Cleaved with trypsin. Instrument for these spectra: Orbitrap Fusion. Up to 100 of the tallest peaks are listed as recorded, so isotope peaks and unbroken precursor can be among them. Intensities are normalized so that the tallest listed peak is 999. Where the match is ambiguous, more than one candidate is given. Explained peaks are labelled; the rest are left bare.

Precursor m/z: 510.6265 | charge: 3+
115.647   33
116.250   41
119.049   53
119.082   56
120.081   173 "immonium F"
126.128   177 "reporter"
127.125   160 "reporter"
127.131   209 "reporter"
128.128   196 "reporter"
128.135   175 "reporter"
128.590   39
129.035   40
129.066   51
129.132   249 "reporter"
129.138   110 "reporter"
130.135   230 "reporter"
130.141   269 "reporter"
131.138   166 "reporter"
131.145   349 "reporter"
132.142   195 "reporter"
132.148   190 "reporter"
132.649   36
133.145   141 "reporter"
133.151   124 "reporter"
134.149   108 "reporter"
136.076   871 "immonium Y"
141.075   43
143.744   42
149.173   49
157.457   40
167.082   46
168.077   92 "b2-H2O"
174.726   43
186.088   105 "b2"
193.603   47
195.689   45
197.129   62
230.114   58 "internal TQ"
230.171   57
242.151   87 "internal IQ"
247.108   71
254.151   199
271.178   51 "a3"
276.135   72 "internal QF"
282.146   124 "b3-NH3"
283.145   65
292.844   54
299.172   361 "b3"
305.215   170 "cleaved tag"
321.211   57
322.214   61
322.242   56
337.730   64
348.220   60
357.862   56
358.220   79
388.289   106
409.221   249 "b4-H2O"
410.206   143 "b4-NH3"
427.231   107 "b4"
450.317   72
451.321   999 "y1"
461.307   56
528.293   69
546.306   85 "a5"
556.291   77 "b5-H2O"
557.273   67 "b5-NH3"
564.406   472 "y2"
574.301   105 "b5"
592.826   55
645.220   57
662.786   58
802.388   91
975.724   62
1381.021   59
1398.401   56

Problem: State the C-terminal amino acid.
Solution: Lysine [K].

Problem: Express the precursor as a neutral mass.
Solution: 1528.858 Da = 3 × (m/z − 1.00728).

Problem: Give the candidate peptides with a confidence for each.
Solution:
- QGIQFYTQLK(+304.21) - 0.99

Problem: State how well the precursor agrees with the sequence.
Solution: By calculation the m/z is 510.6264, which means an error of +0.2 ppm.

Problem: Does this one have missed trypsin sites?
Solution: No site was missed.

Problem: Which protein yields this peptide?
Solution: Methylmalonate-semialdehyde/malonate-semialdehyde dehydrogenase [acylating], mitochondrial (Aldh6a1, Q9EQ20), residues 501 to 510.

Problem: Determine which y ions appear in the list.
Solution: y1 and y2.